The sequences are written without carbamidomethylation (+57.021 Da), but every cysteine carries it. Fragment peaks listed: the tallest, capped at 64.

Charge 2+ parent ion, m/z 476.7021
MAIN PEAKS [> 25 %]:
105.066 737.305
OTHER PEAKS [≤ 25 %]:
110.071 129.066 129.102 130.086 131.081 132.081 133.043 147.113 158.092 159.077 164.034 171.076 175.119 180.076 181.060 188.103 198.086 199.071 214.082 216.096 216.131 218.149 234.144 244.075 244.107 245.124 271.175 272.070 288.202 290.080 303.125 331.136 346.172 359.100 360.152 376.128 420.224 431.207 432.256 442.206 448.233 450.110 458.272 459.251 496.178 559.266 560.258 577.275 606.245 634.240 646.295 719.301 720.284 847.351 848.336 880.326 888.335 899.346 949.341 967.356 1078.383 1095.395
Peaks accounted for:
175.119	y1
288.202	y2
448.233	y3
577.275	y4
737.305	y5
216.096	b2
376.128	b3
158.092	y1-17
271.175	y2-17
431.207	y3-17
559.266	y4-18
719.301	y5-18
720.284	y5-17
360.152	y5-18^2+
847.351	y6-18
848.336	y6-17
198.086	b2-18
199.071	b2-17
359.100	b3-17
188.103	a2
272.070	internal-CE-18
290.080	internal-CE
450.110	internal-CEC
133.043	Imm-C(cam)
Match: SQCECLR, 0.99
Mods: only the fixed ones | Formula: C35H61N13O14S2 | Calculated mass: 951.3902 Da | Precursor error: -0.6 ppm | Intensity explained: 59% | Bond coverage: 5 of 6 | Residues whose order the peaks leave open: S1-Q2

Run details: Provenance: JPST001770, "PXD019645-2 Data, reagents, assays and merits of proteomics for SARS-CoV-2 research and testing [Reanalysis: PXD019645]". Peptides were produced with trypsin as the protease. The instrument was Orbitrap Fusion Lumos.